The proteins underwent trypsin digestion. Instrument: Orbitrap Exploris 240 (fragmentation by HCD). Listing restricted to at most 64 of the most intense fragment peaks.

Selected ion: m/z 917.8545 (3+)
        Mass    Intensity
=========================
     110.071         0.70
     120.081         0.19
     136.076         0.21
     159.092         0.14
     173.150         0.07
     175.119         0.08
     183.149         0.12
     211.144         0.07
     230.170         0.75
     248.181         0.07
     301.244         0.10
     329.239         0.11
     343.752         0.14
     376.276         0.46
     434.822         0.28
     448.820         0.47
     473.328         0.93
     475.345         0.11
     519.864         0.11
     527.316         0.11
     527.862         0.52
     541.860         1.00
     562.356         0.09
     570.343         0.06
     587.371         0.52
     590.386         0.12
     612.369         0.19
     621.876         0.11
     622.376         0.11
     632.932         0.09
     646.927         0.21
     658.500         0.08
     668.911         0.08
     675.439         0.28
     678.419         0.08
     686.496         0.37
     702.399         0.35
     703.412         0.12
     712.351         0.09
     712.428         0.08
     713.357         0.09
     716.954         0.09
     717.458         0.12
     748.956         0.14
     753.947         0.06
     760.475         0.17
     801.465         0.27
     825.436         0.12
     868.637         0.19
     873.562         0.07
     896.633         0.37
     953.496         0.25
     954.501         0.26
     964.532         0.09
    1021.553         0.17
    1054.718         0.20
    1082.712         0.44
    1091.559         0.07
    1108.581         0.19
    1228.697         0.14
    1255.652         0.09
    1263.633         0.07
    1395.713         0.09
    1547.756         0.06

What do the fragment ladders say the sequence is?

Precursor neutral mass is 2750.542 Da (m/z 917.8545, charge state 3+).

y series, C-terminal end first, starting from the mass of water plus a proton (19.018):
y1 376.276: +357.258 = K(+229.16)
y2 473.328: +97.052 = P
y3 587.371: +114.043 = N
y4 702.399: +115.028 = D
y5 801.465: +99.066 = V
y6 964.532: +163.067 = Y
y7 1021.553: +57.021 = G
y8 1108.581: +87.028 = S
y9 1255.652: +147.071 = F
Gap from the last y ion to MH+: 1495.90 = a stretch that the mass alone does not identify

b series (read from the N-terminus; start 1.007, a proton):
b1 329.239: +328.232 = V with the terminal +229.16
b2 686.496: +357.257 = K(+229.16)
b4 896.633: +210.137 = a gap (could be L/I + P, in either order)
b5 1082.712: +186.079 = W

From b 1082.712, y 1255.652 and the neutral mass: 414.19 = a stretch that the mass alone does not identify

What the steps support is (+229.16)-VK(+229.16)(210.137 Da)W(414.19 Da)FSGYVDNPK(+229.16); they leave the rest open.

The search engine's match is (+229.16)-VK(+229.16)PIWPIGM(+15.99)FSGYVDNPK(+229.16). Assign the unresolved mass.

210.137: PI, 210.137 by calculation
414.19: PIGM(+15.99), 414.194 by calculation
The peptide's calculated mass is 2750.544 Da.

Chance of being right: 99%
Fragment matches:
ion	m/z
imm F	120.081
imm Y	136.076
imm W	159.092
internal PI-CO	183.149
internal PI	211.144
tag ion	230.170
a1	301.244
b1	329.239
b2++	343.752
y1	376.276
b4++	448.820
y2	473.328
b5++	541.860
y3-NH3	570.343
y3	587.371
b6++	590.386
b7++	646.927
a2	658.500
b8++	675.439
b2	686.496
y4	702.399
b9++	748.956
y5	801.465
a4	868.637
b4	896.633
y6	964.532
y7	1021.553
a5	1054.718
b5	1082.712
y8-NH3	1091.559
y8	1108.581
y9	1255.652
y11-CH4SO	1395.713